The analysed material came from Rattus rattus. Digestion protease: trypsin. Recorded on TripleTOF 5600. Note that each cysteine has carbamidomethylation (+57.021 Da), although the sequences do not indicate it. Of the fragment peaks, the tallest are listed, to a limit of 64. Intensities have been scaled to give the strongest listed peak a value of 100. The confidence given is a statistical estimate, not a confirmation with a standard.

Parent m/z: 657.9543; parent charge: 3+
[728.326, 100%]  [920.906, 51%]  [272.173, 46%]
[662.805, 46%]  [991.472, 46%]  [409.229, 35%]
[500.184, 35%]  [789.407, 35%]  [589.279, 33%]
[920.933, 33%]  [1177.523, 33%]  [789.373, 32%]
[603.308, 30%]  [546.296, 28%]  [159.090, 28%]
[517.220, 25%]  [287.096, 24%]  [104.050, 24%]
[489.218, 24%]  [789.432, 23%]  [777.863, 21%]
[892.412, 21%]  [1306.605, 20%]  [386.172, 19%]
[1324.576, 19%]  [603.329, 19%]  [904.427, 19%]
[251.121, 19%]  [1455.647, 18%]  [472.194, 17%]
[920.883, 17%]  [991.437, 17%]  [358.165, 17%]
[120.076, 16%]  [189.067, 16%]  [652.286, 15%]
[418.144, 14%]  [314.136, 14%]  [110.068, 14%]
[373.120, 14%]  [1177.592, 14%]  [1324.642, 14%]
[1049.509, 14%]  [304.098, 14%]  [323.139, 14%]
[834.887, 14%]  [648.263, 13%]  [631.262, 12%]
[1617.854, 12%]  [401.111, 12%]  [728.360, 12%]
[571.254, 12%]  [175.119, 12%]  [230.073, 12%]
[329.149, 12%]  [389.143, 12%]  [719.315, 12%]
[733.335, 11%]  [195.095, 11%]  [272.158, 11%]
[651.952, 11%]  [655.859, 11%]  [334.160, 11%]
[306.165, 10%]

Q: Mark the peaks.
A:
| m/z | ion |
|---|---|
| 175.119 | y1 |
| 272.173 | y2 |
| 409.229 | y3 |
| 546.296 | y4 |
| 603.308 | y5 |
| 904.427 | y7 |
| 991.437 | y8 |
| 1177.523 | y9 |
| 589.279 | y9^2 |
| 1324.576 | y10 |
| 662.805 | y10^2 |
| 1455.647 | y11 |
| 728.326 | y11^2 |
| 777.863 | y12^2 |
| 834.887 | y13^2 |
| 920.906 | y15^2 |
| 189.067 | b2 |
| 304.098 | b3 |
| 418.144 | b4 |
| 1306.605 | y10-H2O |
| 719.315 | y11-H2O^2 |
| 401.111 | b4-NH3 |
| 500.184 | b5-NH3 |
| 651.952 | precursor-H2O^3 |
| 652.286 | precursor-NH3^3 |
| 329.149 | int. DNV |
| 386.172 | int. GDNV |
| 104.050 | Imm-M |
| 159.090 | Imm-W |

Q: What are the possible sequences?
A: {"MGDNVMFWSDWGHHPR": "very high, 99%"}

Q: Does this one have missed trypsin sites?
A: There are none.

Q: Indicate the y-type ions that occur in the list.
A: y1, y2, y3, y4, y5, y7, y8, y9, y10, y11, y12, y13 and y15.

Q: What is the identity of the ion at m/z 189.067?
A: m/z 189.067 is identified as b2, representing the first 2 residues (MG), charge 1+.